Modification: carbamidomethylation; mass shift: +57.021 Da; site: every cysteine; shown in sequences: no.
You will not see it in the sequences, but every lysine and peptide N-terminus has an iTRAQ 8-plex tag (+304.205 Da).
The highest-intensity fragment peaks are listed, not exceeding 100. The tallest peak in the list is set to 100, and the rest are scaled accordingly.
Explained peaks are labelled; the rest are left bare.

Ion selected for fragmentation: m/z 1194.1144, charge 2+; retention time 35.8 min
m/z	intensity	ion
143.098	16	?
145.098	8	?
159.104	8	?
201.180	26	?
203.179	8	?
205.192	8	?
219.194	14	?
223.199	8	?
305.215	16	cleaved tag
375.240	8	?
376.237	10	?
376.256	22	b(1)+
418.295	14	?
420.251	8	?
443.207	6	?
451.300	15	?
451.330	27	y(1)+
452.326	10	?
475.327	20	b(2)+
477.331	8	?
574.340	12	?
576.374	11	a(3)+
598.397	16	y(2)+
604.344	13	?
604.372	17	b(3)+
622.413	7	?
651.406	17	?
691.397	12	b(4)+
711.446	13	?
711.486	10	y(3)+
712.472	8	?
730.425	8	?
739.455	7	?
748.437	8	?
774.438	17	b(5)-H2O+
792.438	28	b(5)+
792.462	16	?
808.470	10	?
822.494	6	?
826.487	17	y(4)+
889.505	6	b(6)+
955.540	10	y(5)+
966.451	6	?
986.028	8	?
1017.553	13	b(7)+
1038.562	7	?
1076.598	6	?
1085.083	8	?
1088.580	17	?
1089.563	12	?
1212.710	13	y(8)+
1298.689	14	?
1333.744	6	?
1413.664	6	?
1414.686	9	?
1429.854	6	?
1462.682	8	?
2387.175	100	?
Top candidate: AVESTPQSASGIEDLFK, probability 0.99
Modified residues: only the fixed ones; Error: -29.3 ppm; Explained intensity: 33%; Bond coverage: 13 of 16; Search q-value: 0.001; Observed mass: 2386.214 Da

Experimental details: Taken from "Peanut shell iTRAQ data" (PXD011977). The sample material stems from Arachis hypogaea. Sample conditions: run type: fraction series; material: shell; extract: high-pH reversed-phase peptide fraction; itraq channels: mixed treatment conditions. Proteins were cut into peptides with trypsin. The instrument in this experiment was TripleTOF 5600.